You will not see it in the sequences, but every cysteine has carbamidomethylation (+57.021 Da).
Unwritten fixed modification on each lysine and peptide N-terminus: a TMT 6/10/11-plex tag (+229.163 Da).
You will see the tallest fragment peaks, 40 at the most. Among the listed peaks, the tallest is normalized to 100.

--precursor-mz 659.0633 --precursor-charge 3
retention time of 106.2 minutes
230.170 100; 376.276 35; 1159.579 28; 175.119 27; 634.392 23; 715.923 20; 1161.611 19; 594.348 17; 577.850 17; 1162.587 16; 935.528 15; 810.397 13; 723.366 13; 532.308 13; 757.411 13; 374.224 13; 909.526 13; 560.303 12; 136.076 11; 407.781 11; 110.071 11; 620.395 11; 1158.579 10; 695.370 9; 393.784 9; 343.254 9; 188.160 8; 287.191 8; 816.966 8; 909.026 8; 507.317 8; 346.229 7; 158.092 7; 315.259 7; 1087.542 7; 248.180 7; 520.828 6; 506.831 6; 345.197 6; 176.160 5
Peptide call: IKNPEGGLYVAVTR
Reliability: 0.99
Alternative assignments: none close
Mods: only the fixed ones
Mass error: +0.6 ppm
Share of listed intensity explained: 45%
Observed mass: 1974.168 Da
Stretches of unproven order: K2-N3, P4-E5, V10-T13
Peak assignments:
230.170 100 intact tag; 376.276 35 none; 1159.579 28 none; 175.119 27 y1; 634.392 23 b8^2+; 715.923 20 b9^2+; 1161.611 19 none; 594.348 17 none; 577.850 17 b7^2+; 1162.587 16 none; 935.528 15 y9; 810.397 13 none; 723.366 13 none; 532.308 13 none; 757.411 13 none; 374.224 13 none; 909.526 13 none; 560.303 12 none; 136.076 11 Imm-Y; 407.781 11 b3^2+; 110.071 11 none; 620.395 11 none; 1158.579 10 none; 695.370 9 none; 393.784 9 none; 343.254 9 b1; 188.160 8 none; 287.191 8 none; 816.966 8 y13^2+; 909.026 8 none; 507.317 8 none; 346.229 7 none; 158.092 7 y1-17; 315.259 7 a1; 1087.542 7 none; 248.180 7 none; 520.828 6 b5^2+; 506.831 6 none; 345.197 6 none; 176.160 5 none
Apparently also in the isolation window: GSWYSMK, 2+, precursor 658.86. Ions: b2 = 374.224; y1 = 376.276; y2 = 507.317; b3 = 560.303; y3 = 594.348; b4 = 723.366; y4 = 757.411; b5 = 810.397

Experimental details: The sample analysed here came from Sus scrofa domesticus. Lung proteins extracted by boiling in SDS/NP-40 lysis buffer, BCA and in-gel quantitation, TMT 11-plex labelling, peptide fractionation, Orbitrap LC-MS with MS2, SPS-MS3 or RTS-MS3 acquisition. Experimental condition: material: lung tissue; tmt mix: control and hydrogen sulfide inhalation lung samples; fraction: fraction 4. The digesting enzyme was trypsin. MS/MS on Orbitrap Fusion Lumos, fragmentation by HCD.